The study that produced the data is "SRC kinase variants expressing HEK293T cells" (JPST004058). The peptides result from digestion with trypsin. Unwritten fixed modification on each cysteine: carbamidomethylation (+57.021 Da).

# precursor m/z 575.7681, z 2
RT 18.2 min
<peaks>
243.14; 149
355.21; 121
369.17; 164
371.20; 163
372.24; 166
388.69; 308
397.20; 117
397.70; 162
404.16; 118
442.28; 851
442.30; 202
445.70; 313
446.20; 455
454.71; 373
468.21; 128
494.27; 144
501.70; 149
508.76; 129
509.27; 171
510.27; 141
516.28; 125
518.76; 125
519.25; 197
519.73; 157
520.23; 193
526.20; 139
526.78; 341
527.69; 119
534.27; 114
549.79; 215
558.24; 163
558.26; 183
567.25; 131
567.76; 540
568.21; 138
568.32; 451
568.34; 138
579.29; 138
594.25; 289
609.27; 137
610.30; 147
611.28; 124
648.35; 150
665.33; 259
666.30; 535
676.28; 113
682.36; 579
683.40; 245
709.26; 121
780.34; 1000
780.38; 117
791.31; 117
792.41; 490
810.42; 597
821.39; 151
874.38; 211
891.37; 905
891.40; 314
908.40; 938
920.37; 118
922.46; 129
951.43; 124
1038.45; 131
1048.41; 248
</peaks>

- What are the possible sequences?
  LEQNGS(+79.97)PLGR, probability 0.99

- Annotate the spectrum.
  y7: 780.34
y8: 908.40
y8-NH3: 891.37
y4: 442.28
y8-H3PO4: 810.42
y7-H3PO4: 682.36
y6: 666.30
y6-H3PO4: 568.32
y8++: 454.71
precursor-H3PO4++: 526.78
y8-H2O++: 445.70
b3: 371.20
y5: 609.27
precursor-NH3++: 567.25
b4-NH3: 468.21
b6-H3PO4: 611.28
b6: 709.26

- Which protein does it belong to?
  DNA-binding protein SATB1 (SATB1, Q01826), residues 33 to 42.

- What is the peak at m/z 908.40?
  You are looking at y8 at m/z 908.40, which corresponds to the last 8 residues (QNGSPLGR), charge 1+.